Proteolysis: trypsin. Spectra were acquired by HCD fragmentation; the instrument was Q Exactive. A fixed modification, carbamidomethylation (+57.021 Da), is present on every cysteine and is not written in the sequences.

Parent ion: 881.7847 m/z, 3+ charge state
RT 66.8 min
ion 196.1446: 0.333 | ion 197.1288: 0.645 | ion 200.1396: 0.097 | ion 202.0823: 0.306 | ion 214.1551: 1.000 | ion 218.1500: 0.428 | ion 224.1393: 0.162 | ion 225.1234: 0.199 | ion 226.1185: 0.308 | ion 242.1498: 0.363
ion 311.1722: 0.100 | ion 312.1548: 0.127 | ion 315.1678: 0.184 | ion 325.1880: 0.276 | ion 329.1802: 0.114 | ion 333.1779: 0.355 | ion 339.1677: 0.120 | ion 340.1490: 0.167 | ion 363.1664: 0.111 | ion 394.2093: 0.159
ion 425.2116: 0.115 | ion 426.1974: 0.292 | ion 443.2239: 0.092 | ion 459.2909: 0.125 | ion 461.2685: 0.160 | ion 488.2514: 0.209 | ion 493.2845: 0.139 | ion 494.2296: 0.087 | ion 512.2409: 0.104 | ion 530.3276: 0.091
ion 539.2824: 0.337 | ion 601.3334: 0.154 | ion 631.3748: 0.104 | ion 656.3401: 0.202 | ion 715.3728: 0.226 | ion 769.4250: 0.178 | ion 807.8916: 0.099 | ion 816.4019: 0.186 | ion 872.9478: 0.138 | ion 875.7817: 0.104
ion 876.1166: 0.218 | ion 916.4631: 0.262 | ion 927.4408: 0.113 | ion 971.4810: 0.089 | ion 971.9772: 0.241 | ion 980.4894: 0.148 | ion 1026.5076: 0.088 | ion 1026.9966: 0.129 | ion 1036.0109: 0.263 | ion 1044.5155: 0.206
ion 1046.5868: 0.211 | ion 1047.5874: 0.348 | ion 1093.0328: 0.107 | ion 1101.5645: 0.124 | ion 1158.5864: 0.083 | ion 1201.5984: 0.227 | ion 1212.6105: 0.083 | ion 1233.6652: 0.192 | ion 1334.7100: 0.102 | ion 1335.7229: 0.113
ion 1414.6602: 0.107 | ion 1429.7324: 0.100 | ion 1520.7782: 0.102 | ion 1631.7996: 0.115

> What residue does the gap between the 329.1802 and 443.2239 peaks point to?
The residue matching the gap of 114.0437 is asparagine (N), residue mass 114.0429.

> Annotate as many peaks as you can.
218.1500 -> y(2) +AK, 333.1779 -> y(3) +D, 461.2685 -> y(4) +K, 1429.7324 -> y(13), 715.3728 -> y(13)²⁺, 1631.7996 -> y(15) +SD, 816.4019 -> y(15)²⁺, 872.9478 -> y(16)²⁺ +I, 916.4631 -> y(17)²⁺ +S, 980.4894 -> y(18)²⁺ +Q, 1044.5155 -> y(19)²⁺ +Q, 1201.5984 -> y(22)²⁺ +SNL, 242.1498 -> b(2) +QI, 329.1802 -> b(3) +S, 443.2239 -> b(4) +N, 1414.6602 -> b(13), 200.1396 -> y(2)-H2O, 315.1678 -> y(3)-H2O, 807.8916 -> y(15)-NH3²⁺, 971.4810 -> y(18)-H2O²⁺, 971.9772 -> y(18)-NH3²⁺, 1036.0109 -> y(19)-NH3²⁺, 224.1393 -> b(2)-H2O, 225.1234 -> b(2)-NH3, 311.1722 -> b(3)-H2O, 312.1548 -> b(3)-NH3, 425.2116 -> b(4)-H2O, 426.1974 -> b(4)-NH3, 539.2824 -> b(5)-NH3, 1026.9966 -> b(19)-NH3²⁺, 214.1551 -> a(2), 875.7817 -> p-H2O³⁺, 876.1166 -> p-NH3³⁺, 202.0823 -> int SN

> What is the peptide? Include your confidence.
QISNLQQSISDAEQRGENALKDAK (99%)

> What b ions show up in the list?
b2, b3, b4 and b13.

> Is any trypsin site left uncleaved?
It contains 2, located after R15 and K21.

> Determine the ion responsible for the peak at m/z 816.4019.
Ion: y(15)²⁺. m/z: 816.4019. Corresponds to the last 15 residues (SDAEQRGENALKDAK), charge 2+.

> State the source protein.
Keratin, type II cytoskeletal 1 (KRT1, P04264, Homo sapiens), residues 418 to 441.